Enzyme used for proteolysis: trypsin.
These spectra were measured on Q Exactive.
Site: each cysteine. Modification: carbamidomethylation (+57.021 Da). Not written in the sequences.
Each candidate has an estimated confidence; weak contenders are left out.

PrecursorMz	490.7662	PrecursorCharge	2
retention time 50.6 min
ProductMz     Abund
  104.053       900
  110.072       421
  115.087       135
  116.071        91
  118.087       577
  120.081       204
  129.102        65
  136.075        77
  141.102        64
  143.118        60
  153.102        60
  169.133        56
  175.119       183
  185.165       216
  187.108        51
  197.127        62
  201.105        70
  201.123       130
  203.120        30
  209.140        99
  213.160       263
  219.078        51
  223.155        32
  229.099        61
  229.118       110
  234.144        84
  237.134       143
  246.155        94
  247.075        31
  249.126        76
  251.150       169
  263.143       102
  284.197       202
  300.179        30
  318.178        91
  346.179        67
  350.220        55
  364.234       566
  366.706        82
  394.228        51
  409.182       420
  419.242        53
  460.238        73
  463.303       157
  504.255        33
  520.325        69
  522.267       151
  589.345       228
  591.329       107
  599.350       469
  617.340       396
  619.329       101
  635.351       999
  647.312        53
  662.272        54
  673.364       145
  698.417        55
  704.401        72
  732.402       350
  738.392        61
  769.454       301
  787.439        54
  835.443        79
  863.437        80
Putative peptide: ILHVGDPMV
Assignment confidence: near certain
Precursor mass error: +1.8 ppm | Share of listed intensity explained: 57% | Bonds covered: 6 of 8 | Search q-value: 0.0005 | Neutral mass: 979.518 Da | Residues the ladder does not order: I1-H3
Fragment ions: y1 at 118.087, y2 at 249.126, y3 at 346.179, b3 at 364.234, b4 at 463.303, b5 at 520.325, b6 at 635.351, b6 2+ at 318.178, b7 at 732.402, b7 2+ at 366.706, b8 at 863.437, b6-H2O at 617.340, a8 at 835.443, internal-PM-CO at 201.105, internal-HV-CO at 209.140, internal-LH-CO at 223.155, internal-PM at 229.099, internal-HV at 237.134, internal-LH at 251.150, internal-LHV at 350.220, internal-HVGD at 409.182, immonium M at 104.053, immonium H at 110.072